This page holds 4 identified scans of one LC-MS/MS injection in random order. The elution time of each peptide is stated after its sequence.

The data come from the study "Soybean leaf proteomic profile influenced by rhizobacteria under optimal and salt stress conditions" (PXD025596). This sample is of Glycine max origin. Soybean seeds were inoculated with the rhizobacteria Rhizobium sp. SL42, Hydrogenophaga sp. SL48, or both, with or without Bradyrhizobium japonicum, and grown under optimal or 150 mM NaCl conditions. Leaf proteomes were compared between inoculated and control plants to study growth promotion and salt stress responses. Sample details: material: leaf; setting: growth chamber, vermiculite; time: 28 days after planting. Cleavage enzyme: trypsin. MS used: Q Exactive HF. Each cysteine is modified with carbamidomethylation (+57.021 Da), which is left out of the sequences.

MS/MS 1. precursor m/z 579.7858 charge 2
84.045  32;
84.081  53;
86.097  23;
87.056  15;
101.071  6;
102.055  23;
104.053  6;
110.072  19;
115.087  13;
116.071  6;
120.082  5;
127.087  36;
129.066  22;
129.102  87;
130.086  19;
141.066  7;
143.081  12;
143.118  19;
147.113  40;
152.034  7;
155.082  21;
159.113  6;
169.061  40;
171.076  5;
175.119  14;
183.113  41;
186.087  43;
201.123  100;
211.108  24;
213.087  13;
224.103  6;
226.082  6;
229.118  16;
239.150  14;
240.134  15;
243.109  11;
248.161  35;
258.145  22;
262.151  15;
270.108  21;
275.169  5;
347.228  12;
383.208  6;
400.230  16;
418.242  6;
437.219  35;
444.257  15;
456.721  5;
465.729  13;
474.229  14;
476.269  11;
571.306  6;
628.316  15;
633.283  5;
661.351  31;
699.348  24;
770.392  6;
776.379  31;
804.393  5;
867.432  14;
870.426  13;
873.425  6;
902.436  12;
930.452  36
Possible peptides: {"EVGPDGQEVTK": "secure, 99%"}
Peak identities:
84.045  32 Imm-E-H2O;
84.081  53 Imm-K-NH3;
86.097  23 unknown;
87.056  15 unknown;
101.071  6 Imm-Q;
102.055  23 a1;
104.053  6 unknown;
110.072  19 unknown;
115.087  13 unknown;
116.071  6 unknown;
120.082  5 unknown;
127.087  36 unknown;
129.066  22 unknown;
129.102  87 y1-H2O;
130.086  19 y1-NH3;
141.066  7 unknown;
143.081  12 unknown;
143.118  19 unknown;
147.113  40 y1;
152.034  7 unknown;
155.082  21 unknown;
159.113  6 unknown;
169.061  40 unknown;
171.076  5 unknown;
175.119  14 unknown;
183.113  41 unknown;
186.087  43 unknown;
201.123  100 a2;
211.108  24 b2-H2O;
213.087  13 unknown;
224.103  6 unknown;
226.082  6 unknown;
229.118  16 b2;
239.150  14 unknown;
240.134  15 unknown;
243.109  11 unknown;
248.161  35 y2;
258.145  22 a3;
262.151  15 unknown;
270.108  21 internal GPD;
275.169  5 unknown;
347.228  12 y3;
383.208  6 unknown;
400.230  16 unknown;
418.242  6 unknown;
437.219  35 y8++;
444.257  15 unknown;
456.721  5 y9-H2O++;
465.729  13 y9++;
474.229  14 unknown;
476.269  11 y4;
571.306  6 unknown;
628.316  15 unknown;
633.283  5 unknown;
661.351  31 y6;
699.348  24 unknown;
770.392  6 unknown;
776.379  31 y7;
804.393  5 unknown;
867.432  14 unknown;
870.426  13 unknown;
873.425  6 y8;
902.436  12 unknown;
930.452  36 y9
Retention time: 41.3 min

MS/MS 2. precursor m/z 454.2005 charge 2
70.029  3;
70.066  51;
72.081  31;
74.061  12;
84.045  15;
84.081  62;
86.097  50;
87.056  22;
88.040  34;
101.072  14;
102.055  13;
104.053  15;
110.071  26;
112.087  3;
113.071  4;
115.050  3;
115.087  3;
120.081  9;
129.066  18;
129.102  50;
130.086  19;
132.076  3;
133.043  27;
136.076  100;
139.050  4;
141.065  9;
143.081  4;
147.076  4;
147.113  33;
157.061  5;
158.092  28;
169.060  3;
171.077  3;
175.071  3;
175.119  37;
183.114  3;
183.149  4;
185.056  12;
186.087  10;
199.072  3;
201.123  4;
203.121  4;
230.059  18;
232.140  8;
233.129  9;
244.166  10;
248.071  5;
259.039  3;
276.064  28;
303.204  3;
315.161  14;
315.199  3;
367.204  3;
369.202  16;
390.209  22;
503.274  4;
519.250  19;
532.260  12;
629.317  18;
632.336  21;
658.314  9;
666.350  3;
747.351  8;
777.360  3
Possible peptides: {"CDLESQR": "secure, 98%"}
Peak identities:
70.029  3 unknown;
70.066  51 unknown;
72.081  31 unknown;
74.061  12 unknown;
84.045  15 Imm-E-H2O;
84.081  62 unknown;
86.097  50 Imm-L/I;
87.056  22 unknown;
88.040  34 Imm-D;
101.072  14 Imm-Q;
102.055  13 Imm-E;
104.053  15 unknown;
110.071  26 unknown;
112.087  3 Imm-R-NH3;
113.071  4 unknown;
115.050  3 unknown;
115.087  3 unknown;
120.081  9 unknown;
129.066  18 unknown;
129.102  50 unknown;
130.086  19 unknown;
132.076  3 unknown;
133.043  27 a1;
136.076  100 unknown;
139.050  4 unknown;
141.065  9 unknown;
143.081  4 unknown;
147.076  4 unknown;
147.113  33 unknown;
157.061  5 unknown;
158.092  28 y1-NH3;
169.060  3 unknown;
171.077  3 unknown;
175.071  3 unknown;
175.119  37 y1;
183.114  3 unknown;
183.149  4 unknown;
185.056  12 unknown;
186.087  10 unknown;
199.072  3 unknown;
201.123  4 unknown;
203.121  4 unknown;
230.059  18 unknown;
232.140  8 unknown;
233.129  9 unknown;
244.166  10 unknown;
248.071  5 a2;
259.039  3 unknown;
276.064  28 b2;
303.204  3 unknown;
315.161  14 unknown;
315.199  3 unknown;
367.204  3 unknown;
369.202  16 unknown;
390.209  22 y3;
503.274  4 unknown;
519.250  19 y4;
532.260  12 unknown;
629.317  18 unknown;
632.336  21 y5;
658.314  9 unknown;
666.350  3 unknown;
747.351  8 unknown;
777.360  3 unknown
Retention time: 35.3 min

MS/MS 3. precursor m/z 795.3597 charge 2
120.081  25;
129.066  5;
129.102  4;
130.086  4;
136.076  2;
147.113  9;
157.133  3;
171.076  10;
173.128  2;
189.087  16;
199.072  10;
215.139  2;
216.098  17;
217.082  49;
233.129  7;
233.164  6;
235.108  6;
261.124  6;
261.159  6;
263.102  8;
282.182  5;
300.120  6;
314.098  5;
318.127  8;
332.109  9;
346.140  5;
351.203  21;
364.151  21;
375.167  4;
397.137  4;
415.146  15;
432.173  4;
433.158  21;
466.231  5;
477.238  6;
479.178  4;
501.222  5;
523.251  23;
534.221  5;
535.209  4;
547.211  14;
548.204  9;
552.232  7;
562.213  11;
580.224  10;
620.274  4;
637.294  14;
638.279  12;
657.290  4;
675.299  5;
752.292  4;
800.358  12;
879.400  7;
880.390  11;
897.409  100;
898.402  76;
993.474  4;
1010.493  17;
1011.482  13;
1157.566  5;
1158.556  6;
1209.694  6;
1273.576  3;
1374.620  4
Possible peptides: {"TDTDFLPYNGDGFK": "secure, 99%"}
Peak identities:
120.081  25 Imm-F;
129.066  5 unknown;
129.102  4 y1-H2O;
130.086  4 y1-NH3;
136.076  2 Imm-Y;
147.113  9 y1;
157.133  3 unknown;
171.076  10 unknown;
173.128  2 unknown;
189.087  16 a2;
199.072  10 b2-H2O;
215.139  2 unknown;
216.098  17 unknown;
217.082  49 b2;
233.129  7 internal PY-CO;
233.164  6 internal FL-CO;
235.108  6 internal DF-CO;
261.124  6 internal PY;
261.159  6 internal FL;
263.102  8 internal DF;
282.182  5 unknown;
300.120  6 b3-H2O;
314.098  5 internal DTD-H2O;
318.127  8 b3;
332.109  9 internal DTD;
346.140  5 internal TDF-H2O;
351.203  21 y3;
364.151  21 internal TDF;
375.167  4 internal PYN;
397.137  4 unknown;
415.146  15 b4-H2O;
432.173  4 unknown;
433.158  21 b4;
466.231  5 y4;
477.238  6 internal TDFL;
479.178  4 internal DTDF;
501.222  5 unknown;
523.251  23 y5;
534.221  5 unknown;
535.209  4 unknown;
547.211  14 internal PYNGD;
548.204  9 unknown;
552.232  7 a5;
562.213  11 b5-H2O;
580.224  10 b5;
620.274  4 unknown;
637.294  14 y6;
638.279  12 unknown;
657.290  4 unknown;
675.299  5 b6-H2O;
752.292  4 unknown;
800.358  12 y7;
879.400  7 y8-H2O;
880.390  11 y8-NH3;
897.409  100 y8;
898.402  76 unknown;
993.474  4 y9-NH3;
1010.493  17 y9;
1011.482  13 unknown;
1157.566  5 y10;
1158.556  6 unknown;
1209.694  6 unknown;
1273.576  3 unknown;
1374.620  4 unknown
Retention time: 98.5 min

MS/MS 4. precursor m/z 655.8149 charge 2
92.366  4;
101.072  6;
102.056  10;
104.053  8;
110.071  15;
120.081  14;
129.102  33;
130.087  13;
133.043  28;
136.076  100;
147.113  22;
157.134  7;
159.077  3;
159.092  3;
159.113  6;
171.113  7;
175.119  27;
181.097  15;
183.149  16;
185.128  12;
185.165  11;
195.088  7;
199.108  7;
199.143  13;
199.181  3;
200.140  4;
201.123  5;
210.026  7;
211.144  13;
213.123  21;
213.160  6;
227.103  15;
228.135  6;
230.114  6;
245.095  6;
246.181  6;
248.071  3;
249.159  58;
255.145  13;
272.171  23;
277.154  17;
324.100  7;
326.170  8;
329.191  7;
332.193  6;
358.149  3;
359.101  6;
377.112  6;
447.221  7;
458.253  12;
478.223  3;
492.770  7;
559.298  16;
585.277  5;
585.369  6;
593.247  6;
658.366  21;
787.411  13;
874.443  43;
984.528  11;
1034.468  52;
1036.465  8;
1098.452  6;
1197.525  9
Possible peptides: {"IYCSEVTWPR": "secure, 99%"}
Peak identities:
92.366  4 unknown;
101.072  6 unknown;
102.056  10 Imm-E;
104.053  8 unknown;
110.071  15 unknown;
120.081  14 unknown;
129.102  33 unknown;
130.087  13 unknown;
133.043  28 Imm-C(cam);
136.076  100 Imm-Y;
147.113  22 unknown;
157.134  7 unknown;
159.077  3 unknown;
159.092  3 Imm-W;
159.113  6 unknown;
171.113  7 unknown;
175.119  27 y1;
181.097  15 unknown;
183.149  16 unknown;
185.128  12 unknown;
185.165  11 unknown;
195.088  7 unknown;
199.108  7 unknown;
199.143  13 unknown;
199.181  3 unknown;
200.140  4 unknown;
201.123  5 internal VT;
210.026  7 unknown;
211.144  13 unknown;
213.123  21 unknown;
213.160  6 unknown;
227.103  15 unknown;
228.135  6 unknown;
230.114  6 unknown;
245.095  6 unknown;
246.181  6 unknown;
248.071  3 internal CS;
249.159  58 a2;
255.145  13 y2-NH3;
272.171  23 y2;
277.154  17 b2;
324.100  7 internal YC;
326.170  8 unknown;
329.191  7 unknown;
332.193  6 unknown;
358.149  3 unknown;
359.101  6 internal CSE-H2O;
377.112  6 internal CSE;
447.221  7 unknown;
458.253  12 y3;
478.223  3 unknown;
492.770  7 unknown;
559.298  16 y4;
585.277  5 unknown;
585.369  6 unknown;
593.247  6 unknown;
658.366  21 y5;
787.411  13 y6;
874.443  43 y7;
984.528  11 unknown;
1034.468  52 y8;
1036.465  8 unknown;
1098.452  6 unknown;
1197.525  9 y9
Retention time: 83.9 min